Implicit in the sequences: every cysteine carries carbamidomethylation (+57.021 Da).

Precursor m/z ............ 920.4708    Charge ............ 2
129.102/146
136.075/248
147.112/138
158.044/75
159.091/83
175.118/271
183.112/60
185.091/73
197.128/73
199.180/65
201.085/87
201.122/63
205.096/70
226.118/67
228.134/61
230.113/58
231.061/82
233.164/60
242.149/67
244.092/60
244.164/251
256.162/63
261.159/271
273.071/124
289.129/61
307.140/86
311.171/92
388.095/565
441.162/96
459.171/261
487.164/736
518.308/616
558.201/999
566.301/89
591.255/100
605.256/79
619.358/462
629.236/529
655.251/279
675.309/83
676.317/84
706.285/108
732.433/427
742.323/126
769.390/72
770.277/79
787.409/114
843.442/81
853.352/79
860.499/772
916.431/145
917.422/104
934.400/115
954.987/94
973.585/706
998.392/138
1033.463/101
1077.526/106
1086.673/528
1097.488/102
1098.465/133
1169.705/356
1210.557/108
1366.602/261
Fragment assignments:
175.118  y1
518.308  y4
619.358  y5
732.433  y6
860.499  y7
973.585  y8
1086.673  y9
205.096  b2
1169.705  y10-CH4SO
244.092  int(GGE)
Hits:
1) FGGEDTM(+15.99)LLQITPVFR 99%
Mods: oxidation on M7; Formula: C83H130N20O25S; Share of listed intensity explained: 34%; Bonds covered: 8 of 15; Source protein: TLDc domain-containing protein (MEDL_43653, A0A8S3TBC5); Position in protein: 344-359; Residues the ladder does not order: F1-G2, G3-M7, P13-F15

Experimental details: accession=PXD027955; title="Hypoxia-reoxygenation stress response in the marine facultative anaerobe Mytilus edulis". Taxon: Mytilus edulis. Sample conditions: material: digestive gland mitochondria; extract: phosphoprotein enrichment; treatment: hypoxia-reoxygenation (10 min anoxia, 15 min reoxygenation). Proteolysis was carried out with trypsin. The instrument was Q Exactive.